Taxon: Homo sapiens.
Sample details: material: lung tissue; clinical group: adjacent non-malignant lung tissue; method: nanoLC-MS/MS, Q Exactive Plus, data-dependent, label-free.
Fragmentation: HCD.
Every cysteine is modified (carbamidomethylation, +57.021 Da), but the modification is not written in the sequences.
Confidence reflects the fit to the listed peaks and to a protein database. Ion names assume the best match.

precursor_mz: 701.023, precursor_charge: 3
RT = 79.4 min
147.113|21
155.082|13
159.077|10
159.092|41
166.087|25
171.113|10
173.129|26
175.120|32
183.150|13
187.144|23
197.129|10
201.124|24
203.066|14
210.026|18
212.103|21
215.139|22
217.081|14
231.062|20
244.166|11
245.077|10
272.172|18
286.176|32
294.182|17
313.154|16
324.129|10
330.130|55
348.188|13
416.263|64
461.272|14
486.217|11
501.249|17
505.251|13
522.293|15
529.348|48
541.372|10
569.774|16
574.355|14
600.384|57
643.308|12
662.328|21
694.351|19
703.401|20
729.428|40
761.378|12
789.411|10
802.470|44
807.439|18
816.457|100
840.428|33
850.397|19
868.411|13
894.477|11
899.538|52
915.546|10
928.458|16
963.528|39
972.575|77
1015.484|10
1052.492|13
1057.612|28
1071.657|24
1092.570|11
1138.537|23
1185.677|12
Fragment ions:
- 175.120: y1 +R
- 416.263: y4 +GAL
- 529.348: y5 +I
- 600.384: y6 +A
- 729.428: y7 +E
- 816.457: y8 +S
- 963.528: y9 +F
- 1092.570: y10 +E
- 324.129: b3 +DAH
- 694.351: b6 +KLE
- 807.439: b7 +I
- 894.477: b8 +S
- 505.251: b9^2 +D
- 1138.537: b10 +E
- 569.774: b10^2
- 643.308: b11^2 +F
- 159.077: a2
Call: DAHKLEISDEFSEAIGALR (0.99)
Calculated monoisotopic mass: 2100.0487 Da
Explained intensity: 35%
Protein: EH domain-containing protein 2 (EHD2, Q9NZN4)
Organism: Homo sapiens
Residues the ladder does not order: D1-H3, K4-E6, G16-L18